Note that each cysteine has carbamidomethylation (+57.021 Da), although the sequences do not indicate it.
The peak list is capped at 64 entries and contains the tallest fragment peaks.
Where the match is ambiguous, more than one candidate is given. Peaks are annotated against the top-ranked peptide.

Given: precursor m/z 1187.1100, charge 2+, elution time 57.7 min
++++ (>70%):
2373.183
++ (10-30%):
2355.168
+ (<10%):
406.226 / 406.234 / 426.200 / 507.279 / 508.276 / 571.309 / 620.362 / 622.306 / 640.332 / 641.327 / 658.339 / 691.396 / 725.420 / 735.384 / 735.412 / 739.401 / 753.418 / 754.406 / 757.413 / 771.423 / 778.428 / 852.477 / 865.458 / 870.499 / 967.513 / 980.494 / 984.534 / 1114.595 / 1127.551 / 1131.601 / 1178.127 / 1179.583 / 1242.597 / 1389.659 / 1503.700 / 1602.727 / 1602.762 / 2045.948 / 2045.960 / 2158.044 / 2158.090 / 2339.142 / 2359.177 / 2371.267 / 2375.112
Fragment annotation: 406.226: y4, 507.279: y5, 571.309: b5, 620.362: y6, 640.332: b6-18, 658.339: b6, 691.396: y7, 753.418: b7-18, 754.406: b7-17, 771.423: b7, 778.428: y8, 852.477: b8-18, 865.458: y9, 870.499: b8, 967.513: b9-17, 980.494: y10, 984.534: b9, 1114.595: b10-17, 1127.551: y11, 1131.601: b10, 1242.597: y12, 1389.659: y13, 1503.700: y14, 1602.762: y15, 2045.960: y19, 2373.183: precursor
Rank 1: ITLNESIVNFDFDSSALTSTAK
Assignment confidence: 90%
PTMs: none | Chemical formula: C104H165N25O38 | Precursor mass error: +12.9 ppm | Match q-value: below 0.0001 | Protein: Glycine zipper 2TM domain-containing protein (D1631_14620, A0A3M7LBG9) | Protein positions: 106-127 | Precursor neutral mass: 2372.205 Da

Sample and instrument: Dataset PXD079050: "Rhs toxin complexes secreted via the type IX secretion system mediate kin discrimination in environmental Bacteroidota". The sample was taken from Chryseobacterium nematophagum. Recorded for this sample: material: culture supernatant (secreted proteins); genotype: wild type; time: overnight culture; extract: TCA precipitation. Protein digestion was performed with trypsin. The peptides were measured on timsTOF HT.